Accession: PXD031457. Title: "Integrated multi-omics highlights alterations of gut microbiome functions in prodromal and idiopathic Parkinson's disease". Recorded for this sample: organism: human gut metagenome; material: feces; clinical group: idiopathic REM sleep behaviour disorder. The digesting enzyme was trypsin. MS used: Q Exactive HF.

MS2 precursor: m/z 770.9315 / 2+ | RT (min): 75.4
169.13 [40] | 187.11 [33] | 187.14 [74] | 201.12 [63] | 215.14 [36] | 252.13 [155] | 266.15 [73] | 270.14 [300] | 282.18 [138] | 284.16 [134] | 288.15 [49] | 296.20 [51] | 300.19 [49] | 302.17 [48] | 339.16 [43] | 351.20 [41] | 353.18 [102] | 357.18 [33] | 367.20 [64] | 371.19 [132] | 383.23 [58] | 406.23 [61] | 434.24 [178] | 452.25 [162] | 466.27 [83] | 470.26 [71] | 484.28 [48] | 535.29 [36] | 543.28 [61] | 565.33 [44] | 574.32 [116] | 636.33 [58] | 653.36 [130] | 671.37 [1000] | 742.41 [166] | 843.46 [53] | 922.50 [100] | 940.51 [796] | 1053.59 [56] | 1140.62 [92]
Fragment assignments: y4 at 406.23 | y6 at 574.32 | y7 at 671.37 | y8 at 742.41 | y9 at 843.46 | y10 at 940.51 | y11 at 1053.59 | y12 at 1140.62 | b2 at 187.11 | b3 at 288.15 | y7-18 at 653.36 | y10-18 at 922.50 | b3-18 at 270.14 | b4-18 at 383.23 | b5-18 at 470.26 | int(TI-28) at 187.14 | int(IS) at 201.12 | int(TI) at 215.14 | int(APP) at 266.15 | int(STI-18) at 284.16 | int(STI) at 302.17 | int(PTAP) at 367.20 | int(PTAPPA) at 535.29
What it could be:
1. VSTISLPTAPPATGTK (0.99)
Modified residues: none
Molecular formula: C68H117N17O23
Calculated monoisotopic mass: 1539.8508 Da
Bond coverage: 10 of 15
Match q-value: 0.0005
Precursor neutral mass: 1539.848 Da
Residues the ladder does not order: V1-S2, P11-A12, T13-K16